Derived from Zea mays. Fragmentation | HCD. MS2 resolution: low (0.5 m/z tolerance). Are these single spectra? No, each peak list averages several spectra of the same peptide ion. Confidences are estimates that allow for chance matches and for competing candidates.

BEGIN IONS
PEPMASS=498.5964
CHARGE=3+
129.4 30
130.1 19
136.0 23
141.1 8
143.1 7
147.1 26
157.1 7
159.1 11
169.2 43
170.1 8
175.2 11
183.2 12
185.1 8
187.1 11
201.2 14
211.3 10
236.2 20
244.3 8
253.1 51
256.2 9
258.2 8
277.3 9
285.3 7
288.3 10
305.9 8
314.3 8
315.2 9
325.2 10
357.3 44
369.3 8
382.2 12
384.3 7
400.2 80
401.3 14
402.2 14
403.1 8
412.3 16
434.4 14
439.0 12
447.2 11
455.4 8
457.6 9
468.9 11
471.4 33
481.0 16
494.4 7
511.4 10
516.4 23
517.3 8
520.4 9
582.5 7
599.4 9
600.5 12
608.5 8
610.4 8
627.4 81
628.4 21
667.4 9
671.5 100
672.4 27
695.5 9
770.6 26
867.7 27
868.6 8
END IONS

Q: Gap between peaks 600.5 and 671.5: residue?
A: Between the peaks lies a gap of 71.0, matching alanine (A), for which the residue mass is 71.0.

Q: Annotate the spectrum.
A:
  147.1 y_1
  253.1 b_2
  314.3 b_5 2+
  357.3 y_3
  382.2 b_3-H2O
  400.2 b_3
  401.3 b_3 iso1
  412.3 b_7 2+
  434.4 y_8 2+
  439.0 b_8-H2O 2+
  471.4 y_4
  582.5 y_5-H2O
  600.5 y_5
  610.4 b_5-NH3
  627.4 b_5
  628.4 b_5 iso1
  671.5 y_6
  672.4 y_6 iso1
  770.6 y_7
  867.7 y_8
  868.6 y_8 iso1

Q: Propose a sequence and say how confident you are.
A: DHFVQPVAENPLK
Reliability: 0.99

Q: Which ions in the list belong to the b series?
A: b2, b3, b5 and b7.

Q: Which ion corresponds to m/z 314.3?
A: m/z 314.3 is identified as b_5 2+, representing the first 5 residues (DHFVQ), charge 2+.

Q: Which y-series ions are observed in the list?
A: y1, y3, y4, y5, y6, y7 and y8.